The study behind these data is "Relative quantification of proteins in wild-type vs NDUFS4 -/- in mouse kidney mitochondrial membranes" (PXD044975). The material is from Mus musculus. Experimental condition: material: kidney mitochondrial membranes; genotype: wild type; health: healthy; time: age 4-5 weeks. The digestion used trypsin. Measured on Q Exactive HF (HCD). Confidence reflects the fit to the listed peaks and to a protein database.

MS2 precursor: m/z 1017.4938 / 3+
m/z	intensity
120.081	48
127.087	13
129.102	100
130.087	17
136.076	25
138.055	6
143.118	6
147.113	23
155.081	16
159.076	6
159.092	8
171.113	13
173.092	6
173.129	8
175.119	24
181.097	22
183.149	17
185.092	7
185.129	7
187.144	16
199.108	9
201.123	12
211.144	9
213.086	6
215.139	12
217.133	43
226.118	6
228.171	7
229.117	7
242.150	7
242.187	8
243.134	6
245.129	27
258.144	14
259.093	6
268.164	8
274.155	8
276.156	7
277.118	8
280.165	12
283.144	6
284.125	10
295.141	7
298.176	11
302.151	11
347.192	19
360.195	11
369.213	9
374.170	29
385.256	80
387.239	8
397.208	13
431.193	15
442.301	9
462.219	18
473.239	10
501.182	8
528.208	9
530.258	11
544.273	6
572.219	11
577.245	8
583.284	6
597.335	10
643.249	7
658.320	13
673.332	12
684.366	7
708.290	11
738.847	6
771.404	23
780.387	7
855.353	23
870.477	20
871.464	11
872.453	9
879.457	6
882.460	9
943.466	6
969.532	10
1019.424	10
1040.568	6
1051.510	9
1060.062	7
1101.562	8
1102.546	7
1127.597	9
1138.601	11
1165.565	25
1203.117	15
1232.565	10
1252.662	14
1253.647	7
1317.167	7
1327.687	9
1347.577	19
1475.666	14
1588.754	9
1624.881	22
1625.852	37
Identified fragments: 147.11 is y1, 276.16 is y2, 347.19 is y3, 462.22 is y4, 577.25 is y5, 708.29 is y6, 855.35 is y7, 1232.57 is y10, 1347.58 is y11, 1475.67 is y12, 1588.75 is y13, 943.47 is y16++, 1102.55 is y19++, 228.17 is b2, 442.30 is b4, 1051.51 is b9, 1165.57 is b10, 583.28 is b10++, 129.10 is y1-H2O, 130.09 is y1-NH3, 258.14 is y2-H2O, 211.14 is b2-NH3, 1101.56 is b10-CH4SO, 673.33 is b12-H2O++, 280.17 is int PTV-H2O, 298.18 is int PTV, 120.08 is immonium F, 136.08 is immonium Y
Leading candidate: KVTLM(ox)EEGFNPTVIKDTLYFMDDAEK
Match probability: 99%
Other candidates: n/a
Mods: oxidation on M5; Error: -2.2 ppm; Bond coverage: 16 of 25; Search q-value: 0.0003; From protein: Long-chain fatty acid transport protein 2 (Slc27a2, O35488); Location: 575-600; Protein's organism: Mus musculus; Residues whose order the peaks leave open: K1-V2, T3-L4, M5-E7, G8-F9, P11-V13, T17-Y19